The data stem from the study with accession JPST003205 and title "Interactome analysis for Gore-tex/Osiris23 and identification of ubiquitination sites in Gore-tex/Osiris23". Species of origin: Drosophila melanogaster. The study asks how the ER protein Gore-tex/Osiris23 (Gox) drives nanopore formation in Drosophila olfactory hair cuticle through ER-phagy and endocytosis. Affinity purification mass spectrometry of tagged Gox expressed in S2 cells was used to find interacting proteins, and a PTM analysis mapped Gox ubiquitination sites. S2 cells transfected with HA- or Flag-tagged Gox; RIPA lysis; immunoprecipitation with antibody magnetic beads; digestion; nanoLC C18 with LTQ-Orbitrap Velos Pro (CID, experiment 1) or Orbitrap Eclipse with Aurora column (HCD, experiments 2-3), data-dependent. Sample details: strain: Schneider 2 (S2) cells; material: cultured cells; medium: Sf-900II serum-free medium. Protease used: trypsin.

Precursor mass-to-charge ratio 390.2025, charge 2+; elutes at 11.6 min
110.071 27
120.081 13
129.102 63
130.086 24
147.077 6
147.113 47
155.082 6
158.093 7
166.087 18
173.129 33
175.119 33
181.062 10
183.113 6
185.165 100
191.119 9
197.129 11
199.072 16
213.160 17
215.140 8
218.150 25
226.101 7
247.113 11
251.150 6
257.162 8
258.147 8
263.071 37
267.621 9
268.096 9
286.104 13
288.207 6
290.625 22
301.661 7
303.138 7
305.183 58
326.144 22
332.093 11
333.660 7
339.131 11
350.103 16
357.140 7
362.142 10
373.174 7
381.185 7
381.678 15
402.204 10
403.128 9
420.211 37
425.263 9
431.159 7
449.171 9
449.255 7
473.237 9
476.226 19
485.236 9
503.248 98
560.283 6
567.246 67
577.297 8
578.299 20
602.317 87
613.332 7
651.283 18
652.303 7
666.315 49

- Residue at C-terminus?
  It is lysine (K).

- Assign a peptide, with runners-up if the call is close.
  IVM(+15.99)DSAK - 99%

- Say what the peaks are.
  185.165 [a2] | 503.248 [y5-CH4SO] | 602.317 [y6-CH4SO] | 567.246 [y5] | 129.102 [y1-H2O] | 305.183 [y3] | 666.315 [y6] | 147.113 [y1] | 420.211 [y4] | 218.150 [y2] | 130.086 [y1-NH3] | 213.160 [b2] | 350.103 [M(+15.99)DS internal] | 332.093 [M(+15.99)DS-H2O internal] | 362.142 [VM(+15.99)D internal] | 402.204 [y4-H2O] | 449.171 [VM(+15.99)DS internal] | 301.661 [y6-CH4SO++] | 333.660 [y6++]

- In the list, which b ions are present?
  b2.

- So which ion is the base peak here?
  The annotation at m/z 185.165 is a2, which stands for the first 2 residues (IV), charge 1+, minus CO.